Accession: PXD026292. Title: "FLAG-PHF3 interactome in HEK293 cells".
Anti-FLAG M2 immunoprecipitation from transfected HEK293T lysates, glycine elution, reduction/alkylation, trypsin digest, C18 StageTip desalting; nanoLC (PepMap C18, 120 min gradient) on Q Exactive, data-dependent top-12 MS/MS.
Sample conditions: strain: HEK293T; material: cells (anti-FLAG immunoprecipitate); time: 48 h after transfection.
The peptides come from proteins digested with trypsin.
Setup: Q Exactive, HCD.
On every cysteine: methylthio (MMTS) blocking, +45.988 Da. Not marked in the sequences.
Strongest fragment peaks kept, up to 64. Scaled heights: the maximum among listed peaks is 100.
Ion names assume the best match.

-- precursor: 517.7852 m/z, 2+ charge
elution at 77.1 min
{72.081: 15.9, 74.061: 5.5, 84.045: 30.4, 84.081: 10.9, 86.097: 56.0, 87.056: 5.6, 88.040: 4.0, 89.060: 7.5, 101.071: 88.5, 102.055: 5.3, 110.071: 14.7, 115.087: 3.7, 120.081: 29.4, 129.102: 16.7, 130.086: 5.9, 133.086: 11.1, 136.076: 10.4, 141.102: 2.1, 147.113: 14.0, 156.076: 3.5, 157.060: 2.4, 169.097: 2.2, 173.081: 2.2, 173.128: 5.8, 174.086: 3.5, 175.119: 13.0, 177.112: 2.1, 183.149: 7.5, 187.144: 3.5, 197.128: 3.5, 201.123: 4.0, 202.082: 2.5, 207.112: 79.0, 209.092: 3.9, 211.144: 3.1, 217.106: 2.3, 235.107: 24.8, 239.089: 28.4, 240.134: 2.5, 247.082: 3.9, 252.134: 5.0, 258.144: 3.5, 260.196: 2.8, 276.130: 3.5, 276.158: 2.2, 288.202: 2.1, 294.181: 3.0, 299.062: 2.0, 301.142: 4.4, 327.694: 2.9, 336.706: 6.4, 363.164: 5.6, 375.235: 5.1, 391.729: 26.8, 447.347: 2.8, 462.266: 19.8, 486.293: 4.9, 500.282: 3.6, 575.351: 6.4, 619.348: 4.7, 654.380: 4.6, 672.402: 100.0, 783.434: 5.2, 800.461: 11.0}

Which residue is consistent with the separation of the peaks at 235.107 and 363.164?
Taking the difference yields 128.057, in agreement with glutamine (Q), residue mass 128.059.

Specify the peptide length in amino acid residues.
Number of residues: 9.

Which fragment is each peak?
175.119 is y(1) +R | 288.202 is y(2) +L | 375.235 is y(3) +S | 462.266 is y(4) +S | 575.351 is y(5) +I | 672.402 is y(6) +P | 336.706 is y(6) 2+ | 800.461 is y(7) +Q | 235.107 is b(2) +SF | 363.164 is b(3) +Q | 783.434 is y(7)-NH3 | 391.729 is y(7)-H2O 2+ | 207.112 is a(2) | 173.128 is int IS-CO | 183.149 is int PI-CO | 201.123 is int IS | 211.144 is int PI | 84.045 is Imm-Q-NH3 | 86.097 is Imm-L/I | 101.071 is Imm-Q | 120.081 is Imm-F

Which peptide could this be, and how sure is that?
SFQPISSLR - 99%

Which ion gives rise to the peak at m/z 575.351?
Identity of m/z 575.351: y(5) - the last 5 residues (ISSLR), charge 1+.

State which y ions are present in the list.
y1, y2, y3, y4, y5, y6 and y7.

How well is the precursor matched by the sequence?
m/z calculated: 517.7851. Resulting error: +0.2 ppm.

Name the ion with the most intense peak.
The ion y(6) accounts for m/z 672.402: the last 6 residues (PISSLR), charge 1+.